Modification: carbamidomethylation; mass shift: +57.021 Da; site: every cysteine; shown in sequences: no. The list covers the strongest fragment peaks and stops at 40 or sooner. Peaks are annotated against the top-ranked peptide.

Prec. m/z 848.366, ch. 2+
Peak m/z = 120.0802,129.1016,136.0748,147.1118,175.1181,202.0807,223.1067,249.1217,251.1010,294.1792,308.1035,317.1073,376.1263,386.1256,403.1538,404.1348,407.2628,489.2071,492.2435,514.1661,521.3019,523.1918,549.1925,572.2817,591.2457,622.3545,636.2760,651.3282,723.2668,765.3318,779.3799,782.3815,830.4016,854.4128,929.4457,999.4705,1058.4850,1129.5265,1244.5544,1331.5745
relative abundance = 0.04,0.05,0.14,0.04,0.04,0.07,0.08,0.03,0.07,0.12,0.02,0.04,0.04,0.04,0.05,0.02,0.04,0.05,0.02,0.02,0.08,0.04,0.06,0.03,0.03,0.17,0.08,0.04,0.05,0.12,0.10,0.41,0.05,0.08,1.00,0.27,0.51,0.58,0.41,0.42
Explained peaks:
y_1 +K 147.1118
y_2 +F 294.1792
y_3 +I 407.2628
y_4 +N 521.3019
y_5 +T 622.3545
y_6 +C 782.3815
y_7 +F 929.4457
y_8 +E 1058.4850
y_9 +A 1129.5265
y_10 +D 1244.5544
y_11 +S 1331.5745
b_2 +YS 251.1010
y_1-18 129.1016
b_5-18 549.1925
a_2 223.1067
internal SN 202.0807
internal FC 308.1035
internal NSD 317.1073
internal CTN 376.1263
internal CTNI 489.2071
internal FCTN 523.1918
imm F 120.0802
imm Y 136.0748
Ranking:
#1 YSNSDAEFCTNIFK | very high
Mods: only the fixed ones | Molecular formula: C74H106N18O26S | From protein: Uncharacterized protein (PPAR00522_LOCUS17447, A0A7S0VAJ8) | Measured neutral mass: 1694.717 Da | Order not fixed by the main ion series: Y1-S2

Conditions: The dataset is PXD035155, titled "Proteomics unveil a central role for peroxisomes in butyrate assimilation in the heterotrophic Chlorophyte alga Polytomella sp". In terms of species, the sample is from Polytomella sp. SAG 198.80. Conditions of this sample: strain: SAG 198.80; material: cells; medium: HAP medium with acetate (1 gC/L); time: exponential growth phase. Peptides were produced with trypsin as the protease. The peptides were measured on Q Exactive HF.